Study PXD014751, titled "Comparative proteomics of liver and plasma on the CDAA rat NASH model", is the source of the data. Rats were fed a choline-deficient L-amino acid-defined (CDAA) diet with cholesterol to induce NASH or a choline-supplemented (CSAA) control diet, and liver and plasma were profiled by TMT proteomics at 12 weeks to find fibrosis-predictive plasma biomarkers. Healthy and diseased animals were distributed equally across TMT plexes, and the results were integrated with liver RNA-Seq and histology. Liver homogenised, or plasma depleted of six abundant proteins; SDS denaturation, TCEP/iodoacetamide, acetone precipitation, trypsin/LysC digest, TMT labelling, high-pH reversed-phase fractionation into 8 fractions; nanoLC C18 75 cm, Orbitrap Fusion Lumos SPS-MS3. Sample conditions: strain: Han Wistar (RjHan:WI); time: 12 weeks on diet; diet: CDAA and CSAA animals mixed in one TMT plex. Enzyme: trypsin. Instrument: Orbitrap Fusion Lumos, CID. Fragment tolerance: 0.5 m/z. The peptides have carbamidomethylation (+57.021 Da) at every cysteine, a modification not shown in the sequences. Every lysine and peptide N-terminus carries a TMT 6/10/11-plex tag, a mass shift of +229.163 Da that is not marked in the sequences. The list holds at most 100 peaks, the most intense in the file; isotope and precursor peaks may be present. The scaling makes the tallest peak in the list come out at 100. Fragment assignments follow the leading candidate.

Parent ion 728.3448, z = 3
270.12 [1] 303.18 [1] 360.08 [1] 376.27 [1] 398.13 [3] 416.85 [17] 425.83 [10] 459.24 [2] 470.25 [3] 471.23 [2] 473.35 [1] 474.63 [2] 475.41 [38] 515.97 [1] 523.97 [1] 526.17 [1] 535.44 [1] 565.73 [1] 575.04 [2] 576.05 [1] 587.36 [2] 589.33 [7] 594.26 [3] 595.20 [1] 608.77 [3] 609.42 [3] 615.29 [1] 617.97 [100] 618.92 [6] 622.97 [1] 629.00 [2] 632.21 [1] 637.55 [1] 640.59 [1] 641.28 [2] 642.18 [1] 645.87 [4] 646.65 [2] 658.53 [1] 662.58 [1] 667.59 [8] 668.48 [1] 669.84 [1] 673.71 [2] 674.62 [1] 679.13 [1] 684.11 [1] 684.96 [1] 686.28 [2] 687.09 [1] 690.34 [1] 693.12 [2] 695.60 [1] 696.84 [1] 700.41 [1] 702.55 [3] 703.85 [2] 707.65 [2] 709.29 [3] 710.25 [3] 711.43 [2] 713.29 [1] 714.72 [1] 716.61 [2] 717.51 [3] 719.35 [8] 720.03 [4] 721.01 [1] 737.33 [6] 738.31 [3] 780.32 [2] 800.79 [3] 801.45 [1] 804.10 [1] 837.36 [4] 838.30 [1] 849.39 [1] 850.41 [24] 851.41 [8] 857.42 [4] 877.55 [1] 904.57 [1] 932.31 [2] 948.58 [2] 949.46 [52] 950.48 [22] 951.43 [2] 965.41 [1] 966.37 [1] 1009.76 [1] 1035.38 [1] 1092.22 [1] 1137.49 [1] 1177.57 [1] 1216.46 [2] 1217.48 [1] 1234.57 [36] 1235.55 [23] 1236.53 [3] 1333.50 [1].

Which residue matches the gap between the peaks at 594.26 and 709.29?
The step is 115.03; aspartate (D) has residue mass 115.03 and matches it.

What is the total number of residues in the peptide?
It has 18 residues.

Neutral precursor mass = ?
The calculation (m/z − 1.00728) × 3 returns 2182.013 Da.

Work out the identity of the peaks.
594.26 y4
709.29 y5 +D
837.36 y7 +GA
1234.57 y11
617.97 y11(2+)
737.33 b5
850.41 b6 +I
425.83 b6(2+)
949.46 b7 +V
475.41 b7(2+)
702.55 b12(2+)
608.77 y11-H2O(2+)
719.35 b5-H2O
416.85 b6-H2O(2+)
595.20 y4 13C
738.31 b5 13C
838.30 y7 13C
851.41 b6 13C
950.48 b7 13C
1235.55 y11 13C

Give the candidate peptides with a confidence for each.
YDGATIVPGDQGADYQHF, high

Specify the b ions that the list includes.
b5, b6, b7 and b12.

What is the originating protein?
Coactosin-like protein (Cotl1, B0BNA5), residues 31 to 48.